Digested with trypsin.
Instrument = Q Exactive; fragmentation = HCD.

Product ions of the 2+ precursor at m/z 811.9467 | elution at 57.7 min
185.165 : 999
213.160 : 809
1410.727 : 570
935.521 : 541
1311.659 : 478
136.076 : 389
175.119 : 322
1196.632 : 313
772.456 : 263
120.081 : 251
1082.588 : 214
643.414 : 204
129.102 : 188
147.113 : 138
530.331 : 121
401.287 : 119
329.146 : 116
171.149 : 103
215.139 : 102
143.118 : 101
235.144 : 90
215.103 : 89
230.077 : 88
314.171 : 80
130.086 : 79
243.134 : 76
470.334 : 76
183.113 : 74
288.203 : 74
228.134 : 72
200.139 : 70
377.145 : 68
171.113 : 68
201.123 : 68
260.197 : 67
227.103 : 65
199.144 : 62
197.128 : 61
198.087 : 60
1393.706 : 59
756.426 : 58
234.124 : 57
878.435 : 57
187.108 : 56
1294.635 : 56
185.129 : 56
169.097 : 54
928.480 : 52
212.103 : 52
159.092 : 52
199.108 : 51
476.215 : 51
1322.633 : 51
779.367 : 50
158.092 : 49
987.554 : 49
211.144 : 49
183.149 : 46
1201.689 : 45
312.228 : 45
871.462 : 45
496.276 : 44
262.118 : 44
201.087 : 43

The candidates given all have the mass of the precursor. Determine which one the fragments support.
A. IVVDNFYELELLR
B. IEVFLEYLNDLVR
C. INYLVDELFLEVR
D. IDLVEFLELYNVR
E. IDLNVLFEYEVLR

Best fit: A

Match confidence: 99%
Peak assignments:
ion	m/z
a2	185.165
b2	213.160
y11	1410.727
y7	935.521
y10	1311.659
immonium Y	136.076
y1	175.119
y9	1196.632
y6	772.456
immonium F	120.081
y8	1082.588
y5	643.414
y4	530.331
y3	401.287
int. VDN	329.146
int. VV-CO	171.149
int. EL-CO	215.139
int. VD	215.103
int. DN	230.077
int. VVD	314.171
int. EL	243.134
y2	288.203
int. DNF	377.145
int. VV	199.144
y11-NH3	1393.706
int. NF-CO	234.124
int. VD-CO	187.108
y10-NH3	1294.635
int. VDNF	476.215
y1-NH3	158.092
b3	312.228
int. NF	262.118